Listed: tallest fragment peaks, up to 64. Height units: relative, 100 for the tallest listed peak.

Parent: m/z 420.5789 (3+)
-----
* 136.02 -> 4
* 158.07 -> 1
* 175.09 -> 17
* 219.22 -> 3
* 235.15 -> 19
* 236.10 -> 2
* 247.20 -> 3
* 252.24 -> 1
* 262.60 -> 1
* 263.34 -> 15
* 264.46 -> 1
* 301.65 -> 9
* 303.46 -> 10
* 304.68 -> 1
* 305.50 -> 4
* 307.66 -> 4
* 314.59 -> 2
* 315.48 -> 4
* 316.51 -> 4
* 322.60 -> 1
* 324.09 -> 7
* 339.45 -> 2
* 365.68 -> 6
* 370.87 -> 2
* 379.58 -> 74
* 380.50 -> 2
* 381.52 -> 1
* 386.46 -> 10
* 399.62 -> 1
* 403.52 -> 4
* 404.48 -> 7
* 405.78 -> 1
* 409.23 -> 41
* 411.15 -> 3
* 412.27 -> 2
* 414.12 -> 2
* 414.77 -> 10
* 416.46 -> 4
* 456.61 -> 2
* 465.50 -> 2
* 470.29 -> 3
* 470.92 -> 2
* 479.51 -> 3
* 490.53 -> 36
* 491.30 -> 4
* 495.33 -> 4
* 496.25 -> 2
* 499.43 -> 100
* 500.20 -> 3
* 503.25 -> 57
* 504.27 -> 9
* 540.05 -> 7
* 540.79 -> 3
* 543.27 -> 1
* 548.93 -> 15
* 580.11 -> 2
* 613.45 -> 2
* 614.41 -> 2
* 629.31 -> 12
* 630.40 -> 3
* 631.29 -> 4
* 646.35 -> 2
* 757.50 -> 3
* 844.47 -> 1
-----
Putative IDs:
#1 YVRPIQSLQR, 99%
Modified residues: none | Theoretical neutral mass: 1258.7146 Da | Error: +0.2 ppm | Protein: Myosin tail domain-containing protein (BEMITA_LOCUS10627, A0A9P0ADE7) | Position in protein: 240-249 | Species: Bemisia tabaci
Assignments: 175.09 = y1 | 235.15 = a2 | 379.58 = b6++ | 414.77 = precursor-H2O+++ | 499.43 = y8++ | 503.25 = y4 | 504.27 = y4 iso1 | 548.93 = y9++ | 629.31 = b5 | 630.40 = b5 iso1 | 631.29 = y5 | 757.50 = b6 | 844.47 = b7

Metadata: The sample comes from Bemisia tabaci. Conditions of this sample: material: whole adult insects; medium: cotton seedlings. The digestion used trypsin. For these measurements the instrument was LTQ Orbitrap Velos. The fragment scans are low resolution (about ±0.5 m/z).